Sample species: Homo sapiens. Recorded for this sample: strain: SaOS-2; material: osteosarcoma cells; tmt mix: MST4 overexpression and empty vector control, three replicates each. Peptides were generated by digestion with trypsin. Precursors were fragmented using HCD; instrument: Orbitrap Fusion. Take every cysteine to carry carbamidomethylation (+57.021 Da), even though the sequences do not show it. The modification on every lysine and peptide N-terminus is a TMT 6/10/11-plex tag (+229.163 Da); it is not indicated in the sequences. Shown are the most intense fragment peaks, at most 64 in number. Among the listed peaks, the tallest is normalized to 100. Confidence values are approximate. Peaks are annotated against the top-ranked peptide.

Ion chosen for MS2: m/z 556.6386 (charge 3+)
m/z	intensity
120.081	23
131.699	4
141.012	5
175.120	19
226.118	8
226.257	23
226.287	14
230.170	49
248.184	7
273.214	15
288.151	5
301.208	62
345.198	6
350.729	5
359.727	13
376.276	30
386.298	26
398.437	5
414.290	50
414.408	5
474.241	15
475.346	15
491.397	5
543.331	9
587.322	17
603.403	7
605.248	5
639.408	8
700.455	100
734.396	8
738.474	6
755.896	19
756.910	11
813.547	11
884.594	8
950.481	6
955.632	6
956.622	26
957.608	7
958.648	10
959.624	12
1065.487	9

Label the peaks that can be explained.
  175.12 y1
  603.40 y3
  359.73 y4²⁺
  345.20 b1
  474.24 b2
  587.32 b3
  734.40 b4
  950.48 b6
  1065.49 b7
  120.08 immonium F
  230.17 intact tag

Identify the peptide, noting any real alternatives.
DELFTDDKAR [near certain, 99%]

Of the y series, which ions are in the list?
y1, y3 and y4.

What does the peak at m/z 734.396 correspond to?
m/z 734.396, ion b4, the first 4 residues (DELF), charge 1+.

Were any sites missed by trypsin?
Uncut after K8; total 1.

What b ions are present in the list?
b1, b2, b3, b4, b6 and b7.